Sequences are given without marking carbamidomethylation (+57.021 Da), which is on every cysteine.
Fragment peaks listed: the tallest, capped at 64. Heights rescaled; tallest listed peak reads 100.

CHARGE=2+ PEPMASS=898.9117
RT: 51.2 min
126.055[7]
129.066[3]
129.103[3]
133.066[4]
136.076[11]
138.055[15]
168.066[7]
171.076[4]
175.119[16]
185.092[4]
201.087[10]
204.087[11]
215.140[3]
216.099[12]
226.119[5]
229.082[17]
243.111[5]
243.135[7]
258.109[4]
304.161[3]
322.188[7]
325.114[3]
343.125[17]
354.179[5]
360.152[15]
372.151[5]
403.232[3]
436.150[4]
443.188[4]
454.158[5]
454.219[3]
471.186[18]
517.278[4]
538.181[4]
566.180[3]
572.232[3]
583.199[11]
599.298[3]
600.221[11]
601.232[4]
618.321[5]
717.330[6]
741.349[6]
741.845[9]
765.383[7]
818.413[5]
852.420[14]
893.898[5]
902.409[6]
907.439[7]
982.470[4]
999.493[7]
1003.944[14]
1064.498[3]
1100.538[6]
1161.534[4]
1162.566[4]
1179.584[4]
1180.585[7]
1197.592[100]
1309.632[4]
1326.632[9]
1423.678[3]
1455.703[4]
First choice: (+26.02)-SDNQEPTFSFTNVER [0.80]
Measured neutral mass: 1795.809 Da
Interpreted peaks:
126.055[7] n/a
129.066[3] n/a
129.103[3] n/a
133.066[4] n/a
136.076[11] n/a
138.055[15] n/a
168.066[7] n/a
171.076[4] n/a
175.119[16] y1
185.092[4] n/a
201.087[10] a2
204.087[11] n/a
215.140[3] n/a
216.099[12] TN internal
226.119[5] n/a
229.082[17] b2
243.111[5] NQ internal
243.135[7] n/a
258.109[4] QE internal
304.161[3] y2
322.188[7] n/a
325.114[3] b3-H2O
343.125[17] b3
354.179[5] n/a
360.152[15] n/a
372.151[5] NQE internal
403.232[3] y3
436.150[4] n/a
443.188[4] a4
454.158[5] b4-NH3
454.219[3] n/a
471.186[18] b4
517.278[4] y4
538.181[4] n/a
566.180[3] n/a
572.232[3] a5
583.199[11] b5-NH3
599.298[3] y10²⁺
600.221[11] b5
601.232[4] n/a
618.321[5] y5
717.330[6] n/a
741.349[6] n/a
741.845[9] n/a
765.383[7] y6
818.413[5] n/a
852.420[14] y7
893.898[5] n/a
902.409[6] n/a
907.439[7] n/a
982.470[4] y8-NH3
999.493[7] y8
1003.944[14] n/a
1064.498[3] n/a
1100.538[6] y9
1161.534[4] n/a
1162.566[4] n/a
1179.584[4] y10-H2O
1180.585[7] n/a
1197.592[100] y10
1309.632[4] n/a
1326.632[9] y11
1423.678[3] n/a
1455.703[4] n/a

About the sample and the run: The proteins were cleaved with trypsin. Dissociation method: HCD.